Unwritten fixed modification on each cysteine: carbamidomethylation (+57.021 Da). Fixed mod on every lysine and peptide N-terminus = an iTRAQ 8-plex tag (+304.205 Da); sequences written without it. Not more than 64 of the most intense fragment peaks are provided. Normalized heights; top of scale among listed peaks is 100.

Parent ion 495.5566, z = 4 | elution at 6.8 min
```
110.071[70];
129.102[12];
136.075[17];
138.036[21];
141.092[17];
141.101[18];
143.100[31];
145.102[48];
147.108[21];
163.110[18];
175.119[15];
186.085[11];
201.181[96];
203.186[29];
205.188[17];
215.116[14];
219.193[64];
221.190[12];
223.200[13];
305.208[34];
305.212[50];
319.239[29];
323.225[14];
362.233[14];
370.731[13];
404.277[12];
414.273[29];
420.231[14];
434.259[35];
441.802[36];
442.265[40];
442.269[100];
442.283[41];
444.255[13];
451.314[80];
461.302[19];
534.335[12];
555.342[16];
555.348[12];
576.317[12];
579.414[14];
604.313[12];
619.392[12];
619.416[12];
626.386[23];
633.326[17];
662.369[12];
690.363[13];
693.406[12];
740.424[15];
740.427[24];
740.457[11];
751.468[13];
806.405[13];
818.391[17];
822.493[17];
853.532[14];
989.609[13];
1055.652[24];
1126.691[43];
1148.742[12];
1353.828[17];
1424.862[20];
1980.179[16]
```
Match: HIANIAGN[Deamidated]KK
Conf.: probable
Mods: deamidation on N8
Formula: C67[13C]21H151N24[15N]3O23
Bond coverage: 7 of 9
Neutral mass: 1978.197 Da
Residues whose order the peaks leave open: G7-K9
Ion assignments:
b1: 442.269
y1: 451.314
imm(H): 110.071
y5: 1126.691
whole tag: 305.208
a1: 414.273
b4: 740.427
y4: 1055.652
b3: 626.386
y8: 1424.862
y7: 1353.828
y5-NH3(2+): 555.342
b2: 555.348

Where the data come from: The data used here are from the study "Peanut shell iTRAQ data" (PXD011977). The sample was prepared from Arachis hypogaea. Sample conditions: run type: fraction series; material: shell; extract: high-pH reversed-phase peptide fraction; itraq channels: mixed treatment conditions. For digestion, trypsin was used. Spectra were acquired on TripleTOF 5600.